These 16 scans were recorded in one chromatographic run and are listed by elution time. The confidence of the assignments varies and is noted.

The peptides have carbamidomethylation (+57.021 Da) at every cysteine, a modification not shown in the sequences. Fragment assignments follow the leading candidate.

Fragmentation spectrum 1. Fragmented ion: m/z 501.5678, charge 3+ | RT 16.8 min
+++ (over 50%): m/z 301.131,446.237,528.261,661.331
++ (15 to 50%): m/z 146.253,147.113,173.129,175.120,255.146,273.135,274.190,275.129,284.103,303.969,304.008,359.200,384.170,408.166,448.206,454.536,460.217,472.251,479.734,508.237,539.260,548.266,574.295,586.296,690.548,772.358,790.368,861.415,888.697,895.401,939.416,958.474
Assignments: 175.120 = y1; 359.200 = y3; 446.237 = y4; 574.295 = y5; 661.331 = y6; 790.368 = y7; 861.415 = y8; 958.474 = y9; 479.734 = y9 2+; 528.261 = y10 2+; 255.146 = y2-NH3; 772.358 = y7-H2O
Sequence: GSQSSPPAESQSSPR with an M+1 precursor - 99%

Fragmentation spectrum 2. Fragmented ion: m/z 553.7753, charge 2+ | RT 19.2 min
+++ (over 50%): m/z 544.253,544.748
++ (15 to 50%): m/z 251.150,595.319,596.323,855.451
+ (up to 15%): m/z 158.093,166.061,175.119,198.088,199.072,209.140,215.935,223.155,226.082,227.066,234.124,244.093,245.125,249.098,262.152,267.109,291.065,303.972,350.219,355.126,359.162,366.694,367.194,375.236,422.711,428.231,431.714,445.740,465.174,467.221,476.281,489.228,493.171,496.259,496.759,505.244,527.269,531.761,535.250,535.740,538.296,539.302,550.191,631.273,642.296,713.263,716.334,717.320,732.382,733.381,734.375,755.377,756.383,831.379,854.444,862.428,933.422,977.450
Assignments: 175.119 = y1; 476.281 = y4; 734.375 = y6; 445.740 = y7 2+; 631.273 = b5; 831.379 = b7; 158.093 = y1-NH3; 199.072 = b2-H2O
Sequence: SEREEVTTR - 80%

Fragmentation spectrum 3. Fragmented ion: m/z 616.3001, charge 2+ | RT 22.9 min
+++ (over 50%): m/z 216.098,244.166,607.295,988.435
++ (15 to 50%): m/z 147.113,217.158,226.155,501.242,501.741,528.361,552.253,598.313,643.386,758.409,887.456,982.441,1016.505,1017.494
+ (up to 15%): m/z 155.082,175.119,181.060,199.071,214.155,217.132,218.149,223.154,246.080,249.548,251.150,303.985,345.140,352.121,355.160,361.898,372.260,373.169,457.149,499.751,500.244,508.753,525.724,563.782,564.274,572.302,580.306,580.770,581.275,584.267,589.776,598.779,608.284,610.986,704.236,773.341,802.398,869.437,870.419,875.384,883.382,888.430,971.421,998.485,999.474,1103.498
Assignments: 147.113 = y1; 244.166 = y2; 372.260 = y3; 528.361 = y4; 643.386 = y5; 758.409 = y6; 887.456 = y7; 1016.505 = y8; 508.753 = y8 2+; 216.098 = b2; 345.140 = b3; 704.236 = b6; 988.435 = b8; 226.155 = y2-H2O; 998.485 = y8-H2O; 999.474 = y8-NH3; 499.751 = y8-H2O 2+; 500.244 = y8-NH3 2+; 563.782 = y9-H2O 2+; 564.274 = y9-NH3 2+; 199.071 = b2-NH3; 607.295 = p-H2O 2+
Sequence: SQEEDDRKPK - 99%

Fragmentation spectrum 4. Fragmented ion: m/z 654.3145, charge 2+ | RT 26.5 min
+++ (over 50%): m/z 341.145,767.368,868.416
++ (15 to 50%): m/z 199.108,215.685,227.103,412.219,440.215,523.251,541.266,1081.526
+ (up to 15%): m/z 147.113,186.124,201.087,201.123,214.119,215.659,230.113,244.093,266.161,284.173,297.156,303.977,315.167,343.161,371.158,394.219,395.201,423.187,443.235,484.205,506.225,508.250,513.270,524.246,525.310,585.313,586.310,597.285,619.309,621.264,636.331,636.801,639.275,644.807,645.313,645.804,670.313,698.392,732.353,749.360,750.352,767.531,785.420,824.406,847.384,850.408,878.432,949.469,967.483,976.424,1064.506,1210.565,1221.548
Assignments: 147.113 = y1; 284.173 = y2; 670.313 = y5; 868.416 = y7; 967.483 = y8; 1081.526 = y9; 1210.565 = y10; 227.103 = b2; 341.145 = b3; 440.215 = b4; 541.266 = b5; 266.161 = y2-H2O; 394.219 = y3-H2O; 395.201 = y3-NH3; 524.246 = y4-NH3; 850.408 = y7-H2O; 949.469 = y8-H2O; 1064.506 = y9-NH3; 423.187 = b4-NH3; 523.251 = b5-H2O; 199.108 = a2; 412.219 = a4; 513.270 = a5; 645.313 = p-H2O 2+; 645.804 = p-NH3 2+; 186.124 = int(NV-CO); 201.123 = int(VT); 214.119 = int(NV); 244.093 = int(EN); 297.156 = int(NVT-H2O); 315.167 = int(NVT); 343.161 = int(ENV); 484.205 = int(PEEQ); 621.264 = int(PEEQH)
Sequence: PENVTPEEQHK - 99%

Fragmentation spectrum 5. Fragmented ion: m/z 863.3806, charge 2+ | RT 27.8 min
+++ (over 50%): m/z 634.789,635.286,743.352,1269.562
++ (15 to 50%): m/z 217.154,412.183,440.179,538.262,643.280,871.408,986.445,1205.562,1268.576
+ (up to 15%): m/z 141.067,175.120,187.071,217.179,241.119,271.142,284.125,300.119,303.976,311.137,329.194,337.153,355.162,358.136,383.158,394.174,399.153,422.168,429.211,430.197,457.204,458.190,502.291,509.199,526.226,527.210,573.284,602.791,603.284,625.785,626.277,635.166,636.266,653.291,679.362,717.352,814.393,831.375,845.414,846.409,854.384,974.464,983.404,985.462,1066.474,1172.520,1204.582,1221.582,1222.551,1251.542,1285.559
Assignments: 175.120 = y1; 329.194 = y3; 573.284 = y5; 743.352 = y7; 814.393 = y8; 871.408 = y9; 986.445 = y10; 1172.520 = y12; 1269.562 = y13; 635.286 = y13 2+; 187.071 = b2; 358.136 = b4; 457.204 = b5; 983.404 = b11; 1205.562 = y13-CH4SO; 1251.542 = y13-H2O; 603.284 = y13-CH4SO 2+; 626.277 = y13-H2O 2+; 440.179 = b5-NH3; 429.211 = a5; 854.384 = p-H2O 2+; 271.142 = int(NGV); 284.125 = int(PGE); 399.153 = int(PGED); 527.210 = int(PGEDGA)
Sequence: GENGVPGEDGAP(ox)GPM(ox)GPR - 55%; else GENGVPGEDGAP(ox)GP(ox)MGPR - 10%; else GENGVPGEDGAP(ox)GPMGP(ox)R - 5%

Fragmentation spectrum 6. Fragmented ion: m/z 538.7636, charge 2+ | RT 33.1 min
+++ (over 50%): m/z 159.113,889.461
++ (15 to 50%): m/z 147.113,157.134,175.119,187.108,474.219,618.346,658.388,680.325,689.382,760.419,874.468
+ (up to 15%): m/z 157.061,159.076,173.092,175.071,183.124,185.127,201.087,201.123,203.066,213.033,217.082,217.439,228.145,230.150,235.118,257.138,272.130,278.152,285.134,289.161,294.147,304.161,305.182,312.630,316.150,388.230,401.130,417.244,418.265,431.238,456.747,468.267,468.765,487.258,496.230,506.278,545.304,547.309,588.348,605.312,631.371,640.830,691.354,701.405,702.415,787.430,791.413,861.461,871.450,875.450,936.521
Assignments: 175.119 = y1; 304.161 = y2; 417.244 = y3; 545.304 = y4; 658.388 = y5; 787.430 = y6; 874.468 = y7; 203.066 = b2; 401.130 = b4-H2O; 175.071 = a2
Sequence: SDSELQIER - 90%

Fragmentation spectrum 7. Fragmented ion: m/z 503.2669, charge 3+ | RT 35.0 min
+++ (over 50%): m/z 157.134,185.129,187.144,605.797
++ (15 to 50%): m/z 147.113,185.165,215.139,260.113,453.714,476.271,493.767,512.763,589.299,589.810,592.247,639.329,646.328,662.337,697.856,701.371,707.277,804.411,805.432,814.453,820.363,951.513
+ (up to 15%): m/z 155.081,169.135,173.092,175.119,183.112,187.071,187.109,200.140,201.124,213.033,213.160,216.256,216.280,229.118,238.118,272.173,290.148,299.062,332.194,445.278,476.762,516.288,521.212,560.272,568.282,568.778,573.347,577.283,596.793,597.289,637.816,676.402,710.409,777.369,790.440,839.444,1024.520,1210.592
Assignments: 147.113 = y1; 332.194 = y4; 445.278 = y5; 839.444 = y8; 1024.520 = y10; 512.763 = y10 2+; 577.283 = y11 2+; 1210.592 = y12; 605.797 = y12 2+; 662.337 = y13 2+; 697.856 = y14 2+; 185.129 = b2; 200.140 = y2-H2O; 201.124 = y2-NH3; 568.282 = y11-H2O 2+; 596.793 = y12-H2O 2+; 157.134 = a2
Sequence: LAIGEGQQ(deam)HQLGGAK - 85%; else LAIGEGQ(deam)QHQLGGAK - 10%

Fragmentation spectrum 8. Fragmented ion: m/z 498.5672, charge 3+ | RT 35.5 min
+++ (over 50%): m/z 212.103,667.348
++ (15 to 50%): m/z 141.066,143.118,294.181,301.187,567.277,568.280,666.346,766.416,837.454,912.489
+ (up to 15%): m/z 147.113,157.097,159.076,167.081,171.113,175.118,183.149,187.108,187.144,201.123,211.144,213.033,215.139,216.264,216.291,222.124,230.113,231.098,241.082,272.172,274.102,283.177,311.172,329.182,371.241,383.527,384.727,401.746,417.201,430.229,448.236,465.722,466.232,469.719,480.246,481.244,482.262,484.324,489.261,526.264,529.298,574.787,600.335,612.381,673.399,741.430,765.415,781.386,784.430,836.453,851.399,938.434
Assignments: 851.399 = y8; 938.434 = y9; 469.719 = y9 2+; 526.264 = y10 2+; 574.787 = y11 2+; 383.527 = y11 3+; 201.123 = y2-H2O; 417.201 = y8-H2O 2+; 241.082 = b2-H2O; 231.098 = a2
Sequence: EESPLSTGEHAHLS - 75%

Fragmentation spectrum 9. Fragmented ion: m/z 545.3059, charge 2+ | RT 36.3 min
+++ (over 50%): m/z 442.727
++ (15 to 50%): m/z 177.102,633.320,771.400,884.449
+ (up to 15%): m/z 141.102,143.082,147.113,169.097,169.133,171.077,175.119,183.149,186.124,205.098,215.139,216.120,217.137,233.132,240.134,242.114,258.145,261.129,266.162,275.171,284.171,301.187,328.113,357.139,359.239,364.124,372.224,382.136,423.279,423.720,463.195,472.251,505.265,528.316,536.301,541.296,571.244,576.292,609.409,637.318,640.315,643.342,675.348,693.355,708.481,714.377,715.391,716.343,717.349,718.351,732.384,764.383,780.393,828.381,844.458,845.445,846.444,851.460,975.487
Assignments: 147.113 = y1; 284.171 = y2; 609.409 = y5; 708.481 = y6; 423.279 = y7 2+; 382.136 = b3; 693.355 = b6; 472.251 = b8 2+; 266.162 = y2-H2O; 364.124 = b3-H2O; 463.195 = b4-H2O; 675.348 = b6-H2O; 536.301 = p-H2O 2+
Sequence: EDHVLVLHK - 90%

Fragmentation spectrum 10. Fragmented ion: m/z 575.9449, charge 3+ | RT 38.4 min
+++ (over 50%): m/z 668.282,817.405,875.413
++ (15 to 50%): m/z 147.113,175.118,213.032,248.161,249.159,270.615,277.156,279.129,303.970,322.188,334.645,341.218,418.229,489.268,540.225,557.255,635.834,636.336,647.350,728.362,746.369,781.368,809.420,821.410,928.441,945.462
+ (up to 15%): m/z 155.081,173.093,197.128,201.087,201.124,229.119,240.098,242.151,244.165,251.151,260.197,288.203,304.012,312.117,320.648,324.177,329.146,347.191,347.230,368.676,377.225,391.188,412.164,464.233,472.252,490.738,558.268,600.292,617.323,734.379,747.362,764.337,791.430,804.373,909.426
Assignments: 147.113 = y1; 347.191 = y3; 418.229 = y4; 489.268 = y5; 617.323 = y6; 746.369 = y7; 817.405 = y8; 945.462 = y9; 251.151 = b2; 540.225 = b4; 270.615 = b4 2+; 668.282 = b5; 334.645 = b5 2+; 781.368 = b6; 391.188 = b6 2+; 909.426 = b7; 490.738 = b8 2+; 600.292 = y6-NH3; 728.362 = y7-H2O; 928.441 = y9-NH3; 464.233 = y9-H2O 2+; 764.337 = b6-NH3; 173.093 = int(AE-CO); 201.087 = int(AE); 242.151 = int(QL); 329.146 = int(QAE)
Sequence: HLCQ(deam)QLQAEQAAAEK - 95%

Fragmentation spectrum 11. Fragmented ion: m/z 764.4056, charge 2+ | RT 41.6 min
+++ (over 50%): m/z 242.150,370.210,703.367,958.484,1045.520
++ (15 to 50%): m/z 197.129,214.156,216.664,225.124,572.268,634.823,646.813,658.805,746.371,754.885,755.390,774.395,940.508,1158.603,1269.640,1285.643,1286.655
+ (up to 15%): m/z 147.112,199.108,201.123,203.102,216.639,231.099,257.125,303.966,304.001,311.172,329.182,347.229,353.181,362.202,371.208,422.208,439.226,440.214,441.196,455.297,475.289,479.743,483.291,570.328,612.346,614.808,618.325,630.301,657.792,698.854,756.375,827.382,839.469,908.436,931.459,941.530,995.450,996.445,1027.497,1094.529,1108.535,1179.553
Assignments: 347.229 = y3; 703.367 = y7; 774.395 = y8; 958.484 = y10; 479.743 = y10 2+; 1045.520 = y11; 1158.603 = y12; 1286.655 = y13; 242.150 = b2; 370.210 = b3; 483.291 = b4; 570.328 = b5; 698.854 = b14 2+; 756.375 = y8-H2O; 422.208 = y9-H2O 2+; 1027.497 = y11-H2O; 1269.640 = y13-NH3; 634.823 = y13-H2O 2+; 225.124 = b2-NH3; 353.181 = b3-NH3; 214.156 = a2; 455.297 = a4; 755.390 = p-H2O 2+; 201.123 = int(IS); 257.125 = int(QQ); 311.172 = int(QIS-H2O); 329.182 = int(QIS); 572.268 = int(P(ox)GGESK)
Sequence: LQQISPSAP(ox)GGESKI - 70%

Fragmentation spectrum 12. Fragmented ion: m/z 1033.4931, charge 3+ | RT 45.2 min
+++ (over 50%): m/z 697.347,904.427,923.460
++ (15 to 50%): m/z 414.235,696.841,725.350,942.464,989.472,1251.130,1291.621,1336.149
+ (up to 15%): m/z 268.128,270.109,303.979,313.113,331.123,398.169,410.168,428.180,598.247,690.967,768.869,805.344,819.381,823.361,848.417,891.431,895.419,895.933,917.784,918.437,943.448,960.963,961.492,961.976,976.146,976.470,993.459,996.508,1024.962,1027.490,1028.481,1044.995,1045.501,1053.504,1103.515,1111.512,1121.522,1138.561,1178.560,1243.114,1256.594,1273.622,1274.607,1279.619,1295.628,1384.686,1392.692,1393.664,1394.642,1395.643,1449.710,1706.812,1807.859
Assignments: 414.235 = y4; 697.347 = y7; 996.508 = y10; 1295.628 = y13; 1392.692 = y14; 696.841 = y14 2+; 1449.710 = y15; 725.350 = y15 2+; 768.869 = y16 2+; 819.381 = y17 2+; 1807.859 = y19; 904.427 = y19 2+; 960.963 = y20 2+; 989.472 = y21 2+; 1053.504 = y22 2+; 1138.561 = y24 2+; 1251.130 = y26 2+; 1279.619 = y27 2+; 1336.149 = y28 2+; 1384.686 = y29 2+; 942.464 = y30 3+; 976.146 = y31 3+; 331.123 = b4; 428.180 = b5; 598.247 = b7; 823.361 = b9; 993.459 = b11; 1121.522 = b12; 1178.560 = b13; 1291.621 = b14; 1706.812 = b19; 895.419 = y19-H2O 2+; 1044.995 = y22-NH3 2+; 313.113 = b4-H2O; 410.168 = b5-H2O; 805.344 = b9-H2O; 1103.515 = b12-H2O; 1273.622 = b14-H2O; 1274.607 = b14-NH3; 1027.490 = p-H2O 3+; 268.128 = int(GPP(ox)); 1045.501 = y22-NH3 2+ M+1
Sequence: GDTGPP(ox)GPQGLQGLP(ox)GTSGPP(ox)GENGKPGEP(ox)GPK - 70%

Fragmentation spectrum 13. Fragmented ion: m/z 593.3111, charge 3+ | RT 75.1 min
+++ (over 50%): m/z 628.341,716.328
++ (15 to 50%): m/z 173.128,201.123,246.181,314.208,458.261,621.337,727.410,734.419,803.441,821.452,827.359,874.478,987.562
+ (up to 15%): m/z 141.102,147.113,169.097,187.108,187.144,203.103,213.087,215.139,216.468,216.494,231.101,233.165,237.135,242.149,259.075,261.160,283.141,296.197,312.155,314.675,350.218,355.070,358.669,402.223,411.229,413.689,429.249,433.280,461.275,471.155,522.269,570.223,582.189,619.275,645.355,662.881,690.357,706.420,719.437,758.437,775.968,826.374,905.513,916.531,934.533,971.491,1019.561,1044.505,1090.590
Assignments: nothing assigned
Sequence: not identified

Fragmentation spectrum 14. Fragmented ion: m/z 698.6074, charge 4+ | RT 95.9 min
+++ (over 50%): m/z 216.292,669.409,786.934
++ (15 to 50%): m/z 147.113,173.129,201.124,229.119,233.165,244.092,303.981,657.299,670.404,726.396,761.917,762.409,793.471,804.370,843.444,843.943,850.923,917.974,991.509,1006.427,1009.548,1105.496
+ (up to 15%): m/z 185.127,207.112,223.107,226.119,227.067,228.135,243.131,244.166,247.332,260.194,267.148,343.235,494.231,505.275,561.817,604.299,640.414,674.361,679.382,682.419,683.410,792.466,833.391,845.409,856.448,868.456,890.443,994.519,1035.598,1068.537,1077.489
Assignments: 147.113 = y1; 1009.548 = y8; 505.275 = y8 2+; 561.817 = y9 2+; 726.396 = y12 2+; 761.917 = y13 2+; 843.444 = y14 2+; 494.231 = b5; 657.299 = b6; 804.370 = b7; 1006.427 = b9; 1105.496 = b10; 267.148 = y2-NH3; 244.092 = int(GGE); 843.943 = y14 2+ M+1
Sequence: HGGELYFSDVYASLELPEEIRTHK with an M+1 precursor - 90%

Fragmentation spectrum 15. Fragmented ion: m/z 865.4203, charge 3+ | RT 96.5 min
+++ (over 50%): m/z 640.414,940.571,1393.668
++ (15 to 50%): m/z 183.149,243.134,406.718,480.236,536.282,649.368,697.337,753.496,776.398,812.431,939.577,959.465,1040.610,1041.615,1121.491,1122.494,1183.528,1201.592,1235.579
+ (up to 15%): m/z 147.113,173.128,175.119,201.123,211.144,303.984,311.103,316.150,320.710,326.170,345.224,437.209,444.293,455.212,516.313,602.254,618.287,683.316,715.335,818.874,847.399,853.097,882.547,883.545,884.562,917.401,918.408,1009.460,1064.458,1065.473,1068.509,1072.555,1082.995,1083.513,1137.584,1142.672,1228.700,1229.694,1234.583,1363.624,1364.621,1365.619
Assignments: 147.113 = y1; 776.398 = y6; 1068.509 = y8; 1183.528 = y9; 1393.668 = y11; 697.337 = y11 2+; 536.282 = b5; 649.368 = b6; 812.431 = b7; 406.718 = b7 2+; 959.465 = b8; 480.236 = b8 2+; 1072.555 = b9; 1201.592 = b10; 326.170 = int(PID); 455.212 = int(EPID)
Sequence: HGLEVIYM(ox)IEPIDEYCVQ(deam)QLK - 50%; else HGLEVIYM(ox)IEPIDEYCVQQ(deam)LK - 30%

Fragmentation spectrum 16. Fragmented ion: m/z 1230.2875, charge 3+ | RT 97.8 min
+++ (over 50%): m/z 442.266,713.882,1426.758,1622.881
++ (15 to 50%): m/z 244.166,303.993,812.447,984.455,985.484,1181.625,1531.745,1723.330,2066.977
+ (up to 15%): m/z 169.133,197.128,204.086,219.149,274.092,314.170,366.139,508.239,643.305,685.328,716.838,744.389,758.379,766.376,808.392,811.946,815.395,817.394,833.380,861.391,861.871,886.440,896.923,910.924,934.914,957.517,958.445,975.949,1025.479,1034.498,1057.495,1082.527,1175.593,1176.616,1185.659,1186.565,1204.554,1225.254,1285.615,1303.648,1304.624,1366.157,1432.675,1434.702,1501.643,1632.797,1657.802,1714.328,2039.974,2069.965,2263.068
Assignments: 442.266 = y4; 1185.659 = y11; 1426.758 = y14; 713.882 = y14 2+; 1622.881 = y16; 811.946 = y16 2+; 758.379 = b6; 815.395 = b7; 1204.554 = b10; 1303.648 = b11; 1432.675 = b12; 716.838 = b12 2+; 1531.745 = b13; 766.376 = b13 2+; 1632.797 = b14; 984.455 = b17 2+; 2066.977 = b18; 1082.527 = b19 2+; 2263.068 = b20; 1057.495 = b9-H2O; 1186.565 = b10-H2O; 1285.615 = b11-H2O; 643.305 = b11-H2O 2+; 808.392 = b14-NH3 2+; 975.949 = b17-NH3 2+; 1025.479 = b18-NH3 2+; 1366.157 = b25-NH3 2+; 219.149 = a2; 169.133 = int(VP-CO); 197.128 = int(VP); 314.170 = int(LEA); 812.447 = y16 2+ M+1
Sequence: FVPREEGPYEVEVTYDGVPVPGSPFSLEAVPPTK - 90%

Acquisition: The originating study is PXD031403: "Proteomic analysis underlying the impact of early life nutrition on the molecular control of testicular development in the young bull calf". The origin of the sample is Bos taurus. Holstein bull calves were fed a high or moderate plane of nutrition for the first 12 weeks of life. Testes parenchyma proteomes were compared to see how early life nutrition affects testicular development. Experimental condition: material: testes parenchyma. Proteins were proteolysed with trypsin. Acquisition details: instrument Q Exactive, fragmentation HCD.